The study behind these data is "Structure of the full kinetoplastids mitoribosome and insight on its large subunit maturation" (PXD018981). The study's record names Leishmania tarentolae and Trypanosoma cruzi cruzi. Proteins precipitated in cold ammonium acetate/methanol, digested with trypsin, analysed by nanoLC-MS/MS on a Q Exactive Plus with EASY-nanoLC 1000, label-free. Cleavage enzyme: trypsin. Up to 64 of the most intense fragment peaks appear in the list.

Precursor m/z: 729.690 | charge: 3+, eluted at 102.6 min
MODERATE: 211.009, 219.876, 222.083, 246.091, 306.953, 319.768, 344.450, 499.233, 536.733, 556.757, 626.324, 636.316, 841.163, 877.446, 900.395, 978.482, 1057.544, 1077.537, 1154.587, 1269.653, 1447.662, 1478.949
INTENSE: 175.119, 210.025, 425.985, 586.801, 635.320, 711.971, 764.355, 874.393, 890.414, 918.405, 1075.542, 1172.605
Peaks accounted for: 175.119 y1, 635.320 y5, 764.355 y6, 877.446 y7, 978.482 y8, 1075.542 y9, 1172.605 y10, 586.801 y10(2+), 1269.653 y11, 246.091 b2, 918.405 b8, 556.757 b10(2+), 1057.544 y9-H2O, 1154.587 y10-H2O, 626.324 y11-H2O(2+), 900.395 b8-H2O, 499.233 b9-H2O(2+), 890.414 a8
Possible peptides:
  MNEANRTTPPPTLETIMDR, 99%
Formula: C90H151N27O32S2 | Calculated monoisotopic mass: 2186.0460 Da | Measured neutral mass: 2186.048 Da | Stretches of unproven order: M1-N2, E3-T8, T15-D18